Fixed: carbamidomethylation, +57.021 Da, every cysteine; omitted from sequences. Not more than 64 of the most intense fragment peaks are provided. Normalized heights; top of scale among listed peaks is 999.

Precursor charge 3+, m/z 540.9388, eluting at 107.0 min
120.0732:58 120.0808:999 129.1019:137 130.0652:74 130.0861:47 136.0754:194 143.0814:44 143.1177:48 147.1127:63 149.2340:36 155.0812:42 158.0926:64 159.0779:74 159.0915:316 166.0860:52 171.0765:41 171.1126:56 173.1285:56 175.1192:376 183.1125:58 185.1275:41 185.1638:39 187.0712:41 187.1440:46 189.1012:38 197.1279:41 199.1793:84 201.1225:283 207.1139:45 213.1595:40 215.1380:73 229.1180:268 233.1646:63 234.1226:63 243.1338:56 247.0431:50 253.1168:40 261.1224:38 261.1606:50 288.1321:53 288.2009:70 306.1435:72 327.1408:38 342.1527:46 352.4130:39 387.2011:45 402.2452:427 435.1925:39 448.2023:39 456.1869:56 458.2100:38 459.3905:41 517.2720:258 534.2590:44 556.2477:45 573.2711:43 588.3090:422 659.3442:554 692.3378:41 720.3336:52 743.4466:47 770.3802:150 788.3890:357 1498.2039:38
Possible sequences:
1. VEWSAFLEAADNLR (prob. 0.99)
Calculated monoisotopic mass: 1619.7944 Da; Precursor error: +0.1 ppm; Intensity explained: 72%; Bonds covered: 10 of 13; Source protein: Multifunctional methyltransferase subunit TRM112-like protein (TRMT112, Q9UI30); Location: 49-62; Taxon: Homo sapiens; Neutral mass: 1619.795 Da; Order not fixed by the main ion series: V1-E2, W3-A5
Annotated peaks:
mz,ion
175.1192,y1
288.2009,y2
402.2452,y3
517.2720,y4
588.3090,y5
659.3442,y6
788.3890,y7
229.1180,b2
573.2711,b5
720.3336,b6
158.0926,y1-NH3
770.3802,y7-H2O
201.1225,a2
387.2011,a3
692.3378,a6
143.0814,AA internal
159.0779,SA internal
187.0712,AD internal
215.1380,LE-CO internal
233.1646,FL-CO internal
243.1338,LE internal
261.1606,FL internal
288.1321,SAF-H2O internal
306.1435,SAF internal
120.0808,imm(F)
159.0915,imm(W)

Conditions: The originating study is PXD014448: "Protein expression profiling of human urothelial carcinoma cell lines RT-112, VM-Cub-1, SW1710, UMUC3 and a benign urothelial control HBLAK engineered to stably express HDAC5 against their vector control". Sample: Homo sapiens. Enzymatic digestion was performed using trypsin. The fragmentation method was HCD, and the measurements were made on Q Exactive.